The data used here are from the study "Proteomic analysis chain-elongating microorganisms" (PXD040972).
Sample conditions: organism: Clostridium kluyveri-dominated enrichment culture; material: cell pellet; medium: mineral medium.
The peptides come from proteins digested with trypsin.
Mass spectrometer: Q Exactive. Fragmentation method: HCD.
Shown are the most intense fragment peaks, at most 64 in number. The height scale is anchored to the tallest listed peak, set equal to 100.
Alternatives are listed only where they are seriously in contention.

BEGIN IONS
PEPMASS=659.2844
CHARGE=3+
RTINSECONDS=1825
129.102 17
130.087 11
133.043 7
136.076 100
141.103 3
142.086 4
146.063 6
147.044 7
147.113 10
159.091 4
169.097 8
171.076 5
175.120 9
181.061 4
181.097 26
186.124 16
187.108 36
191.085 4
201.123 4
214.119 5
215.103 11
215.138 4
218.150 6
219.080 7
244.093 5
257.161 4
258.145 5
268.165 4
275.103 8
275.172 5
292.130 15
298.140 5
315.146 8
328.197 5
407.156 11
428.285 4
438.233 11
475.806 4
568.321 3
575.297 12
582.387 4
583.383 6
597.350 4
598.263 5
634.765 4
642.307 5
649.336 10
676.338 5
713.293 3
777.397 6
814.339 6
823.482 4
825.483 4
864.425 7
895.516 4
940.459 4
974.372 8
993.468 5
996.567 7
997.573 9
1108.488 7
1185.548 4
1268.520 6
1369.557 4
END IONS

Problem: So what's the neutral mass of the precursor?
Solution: 1974.831 Da, found by subtracting 1.00728 from the m/z and multiplying the difference by 3.

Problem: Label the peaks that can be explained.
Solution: y1-H2O = 129.102, y1-NH3 = 130.087, C(cam) immonium = 133.043, Y immonium = 136.076, y1 = 147.113, int DV-CO = 187.108, int VT = 201.123, int DV = 215.103, int QD = 244.093, y2-H2O = 257.161, y2-NH3 = 258.145, b2-NH3 = 275.103, y2 = 275.172, b2 = 292.130, b3 = 407.156, y3 = 438.233, y4 = 575.297, y10++ = 634.765, y5 = 676.338, y6 = 777.397, y7 = 864.425, y8 = 993.468, y9 = 1108.488, y10 = 1268.520, y11 = 1369.557

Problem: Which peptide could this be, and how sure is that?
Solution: YQDVTTC[+57.0215]DESTTHYQK (confidence 99%)